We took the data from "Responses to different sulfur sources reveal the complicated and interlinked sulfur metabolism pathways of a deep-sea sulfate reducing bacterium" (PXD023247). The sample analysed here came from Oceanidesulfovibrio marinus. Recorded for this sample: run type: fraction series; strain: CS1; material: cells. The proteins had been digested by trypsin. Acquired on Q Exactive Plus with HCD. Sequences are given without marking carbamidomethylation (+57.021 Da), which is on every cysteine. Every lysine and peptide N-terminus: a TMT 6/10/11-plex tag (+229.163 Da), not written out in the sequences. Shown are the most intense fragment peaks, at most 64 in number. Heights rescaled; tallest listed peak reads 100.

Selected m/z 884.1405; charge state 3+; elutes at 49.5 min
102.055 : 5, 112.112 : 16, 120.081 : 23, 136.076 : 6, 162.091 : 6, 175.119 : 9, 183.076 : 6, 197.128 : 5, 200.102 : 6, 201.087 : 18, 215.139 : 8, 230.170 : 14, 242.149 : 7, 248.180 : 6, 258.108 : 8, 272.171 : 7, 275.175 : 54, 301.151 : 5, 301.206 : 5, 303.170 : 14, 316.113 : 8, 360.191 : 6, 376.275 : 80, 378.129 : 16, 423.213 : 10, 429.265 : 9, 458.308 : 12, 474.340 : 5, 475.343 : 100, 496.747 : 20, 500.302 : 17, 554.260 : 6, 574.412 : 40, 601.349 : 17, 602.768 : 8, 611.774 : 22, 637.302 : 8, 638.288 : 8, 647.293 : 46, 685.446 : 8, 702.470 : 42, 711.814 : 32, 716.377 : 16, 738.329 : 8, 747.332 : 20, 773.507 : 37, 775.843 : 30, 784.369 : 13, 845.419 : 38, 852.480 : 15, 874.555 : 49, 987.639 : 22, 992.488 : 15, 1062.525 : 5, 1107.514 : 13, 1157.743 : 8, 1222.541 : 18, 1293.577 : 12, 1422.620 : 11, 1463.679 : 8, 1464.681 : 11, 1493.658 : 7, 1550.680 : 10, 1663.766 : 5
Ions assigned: E immonium (102.06) | F immonium (120.08) | int(AE-H2O) (183.08) | int(LT-H2O) (197.13) | int(AQ) (200.10) | int(AE) (201.09) | int(LT) (215.14) | whole tag (230.17) | int(AGL) (242.15) | int(EAG) (258.11) | int(TAQ) (301.15) | b1 (301.21) | int(DAE) (316.11) | y1 (376.28) | int(FDD) (378.13) | b3 (429.27) | y2 (475.34) | b4 (500.30) | y3 (574.41) | b5 (601.35) | y4-NH3 (685.45) | y4 (702.47) | b6 (716.38) | y5 (773.51) | b7 (845.42) | y6 (874.56) | y7 (987.64) | b8 (992.49) | b9 (1107.51) | y9 (1157.74) | b10 (1222.54) | b11 (1293.58) | b12 (1422.62) | b13 (1493.66) | b14 (1550.68) | b15 (1663.77)
Call: AGAATDEFDDAEAGLLTAQVVK [firm, 99%]
Molecular formula: C110[13C]8H190N26[15N]2O40; Calculated mass: 2649.3903 Da; Error: +3.5 ppm; Explained intensity: 63%; Bonds covered: 20 of 21; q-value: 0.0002; Observed mass: 2649.400 Da; Order not fixed by the main ion series: G2-A3